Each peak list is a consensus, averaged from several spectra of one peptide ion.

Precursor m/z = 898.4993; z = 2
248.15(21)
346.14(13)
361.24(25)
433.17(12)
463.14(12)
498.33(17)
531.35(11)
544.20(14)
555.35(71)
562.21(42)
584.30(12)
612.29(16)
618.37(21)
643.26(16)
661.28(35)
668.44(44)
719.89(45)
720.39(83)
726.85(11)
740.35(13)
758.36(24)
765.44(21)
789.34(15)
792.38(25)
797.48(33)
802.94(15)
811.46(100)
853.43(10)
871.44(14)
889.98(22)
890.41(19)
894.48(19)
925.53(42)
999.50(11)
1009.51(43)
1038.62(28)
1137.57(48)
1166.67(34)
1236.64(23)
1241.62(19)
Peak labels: 811.46 (y15++), 555.35 (y5), 668.44 (y6), 925.53 (y8), 1166.67 (y10), 797.48 (y7), 1038.62 (y9), 758.36 (b8), 1241.62 (b12), 498.33 (y4), 612.29 (b7-H2O), 802.94 (y15-NH3++), 871.44 (b9), 740.35 (b8-H2O), 584.30 (int. PASSLQ), 999.50 (b10), 853.43 (b9-H2O)
Leading candidate: SSPASSLQLQELGPLLR
Match probability: 99%
Modifications: none
Molecular formula: C78H134N22O26
Calculated monoisotopic mass: 1794.9840 Da
Matched intensity: 46%
Cleavages seen: 8 of 16

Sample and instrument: The analysed material came from Zea mays. The fragmentation method was CID.